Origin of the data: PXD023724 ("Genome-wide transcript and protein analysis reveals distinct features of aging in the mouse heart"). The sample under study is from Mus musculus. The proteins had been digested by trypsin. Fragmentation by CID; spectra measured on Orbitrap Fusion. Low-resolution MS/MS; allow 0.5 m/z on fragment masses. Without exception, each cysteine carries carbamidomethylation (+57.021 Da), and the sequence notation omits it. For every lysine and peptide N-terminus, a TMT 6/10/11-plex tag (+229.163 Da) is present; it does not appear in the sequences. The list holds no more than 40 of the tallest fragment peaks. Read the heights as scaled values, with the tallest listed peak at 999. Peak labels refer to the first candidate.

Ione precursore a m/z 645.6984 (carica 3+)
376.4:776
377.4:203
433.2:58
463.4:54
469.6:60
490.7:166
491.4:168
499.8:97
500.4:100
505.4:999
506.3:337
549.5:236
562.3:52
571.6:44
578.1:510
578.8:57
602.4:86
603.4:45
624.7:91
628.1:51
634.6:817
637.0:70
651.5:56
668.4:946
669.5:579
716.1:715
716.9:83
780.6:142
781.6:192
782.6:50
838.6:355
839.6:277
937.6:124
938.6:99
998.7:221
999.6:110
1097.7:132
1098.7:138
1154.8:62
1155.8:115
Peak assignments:
y(1) 376.4
y(1) 13C 377.4
y(6) 2+ 469.6
b(7) 2+ 499.8
y(2) 505.4
y(2) 13C 506.3
b(8) 2+ 549.5
b(9) 2+ 578.1
b(10) 2+ 634.6
y(3) 668.4
b(11) 2+ 716.1
b(12) 2+ 780.6
y(4) 781.6
y(4) 13C 782.6
y(5) 838.6
y(6) 937.6
b(7) 998.7
b(7) 13C 999.6
b(8) 1097.7
b(9) 1154.8
Assignment: DPLNETVVGLYQ(+0.98)K (0.99)
Modified residues: deamidation on Q12
Molecular formula: C82[13C]8H145N17[15N]2O27
Monoisotopic mass: 1934.0766 Da
Intensity explained: 75%
Measured neutral mass: 1934.073 Da
Order taken from the database: D1-V7